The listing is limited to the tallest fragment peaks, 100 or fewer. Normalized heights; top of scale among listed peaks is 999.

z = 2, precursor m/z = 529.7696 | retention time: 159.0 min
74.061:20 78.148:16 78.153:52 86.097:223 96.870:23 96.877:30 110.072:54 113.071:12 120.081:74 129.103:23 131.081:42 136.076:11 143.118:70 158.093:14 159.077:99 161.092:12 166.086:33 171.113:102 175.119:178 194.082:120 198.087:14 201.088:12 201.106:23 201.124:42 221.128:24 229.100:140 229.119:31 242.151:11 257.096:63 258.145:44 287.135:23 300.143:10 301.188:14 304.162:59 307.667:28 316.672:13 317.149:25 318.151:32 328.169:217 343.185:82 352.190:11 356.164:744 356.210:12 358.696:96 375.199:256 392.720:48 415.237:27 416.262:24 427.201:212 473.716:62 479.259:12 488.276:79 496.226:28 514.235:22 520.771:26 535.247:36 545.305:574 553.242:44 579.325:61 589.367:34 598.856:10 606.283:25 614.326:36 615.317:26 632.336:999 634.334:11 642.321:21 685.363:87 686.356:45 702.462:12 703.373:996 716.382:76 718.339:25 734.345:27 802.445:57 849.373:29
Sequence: C[Pyro-carbamidomethyl]LVASGLAER (confidence 0.75)
Interpreted peaks:
* 86.097 = imm L/I
* 131.081 = int(AS-CO)
* 143.118 = int(VA-CO)
* 158.093 = y1-NH3
* 159.077 = int(AS)
* 171.113 = int(VA)
* 175.119 = y1
* 201.088 = int(AE)
* 229.100 = a2
* 242.151 = int(GLA)
* 257.096 = b2
* 258.145 = int(VAS)
* 287.135 = y2-NH3
* 304.162 = y2
* 307.667 = y6-H2O 2+
* 316.672 = y6 2+
* 328.169 = a3
* 343.185 = y7-H2O 2+
* 352.190 = y7 2+
* 356.164 = b3
* 375.199 = y3
* 392.720 = y8-H2O 2+
* 427.201 = b4
* 496.226 = b5-H2O
* 514.235 = b5
* 545.305 = y5
* 553.242 = b6-H2O
* 614.326 = y6-H2O
* 632.336 = y6
* 685.363 = y7-H2O
* 703.373 = y7
* 802.445 = y8

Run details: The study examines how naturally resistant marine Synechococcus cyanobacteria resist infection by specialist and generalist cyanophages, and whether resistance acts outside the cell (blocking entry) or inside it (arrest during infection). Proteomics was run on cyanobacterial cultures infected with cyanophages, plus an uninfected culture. Conditions of this sample: organism: Synechococcus; treatment: cyanophage infection. Protein digestion was performed with trypsin. Instrument: Q Exactive (fragmentation by HCD).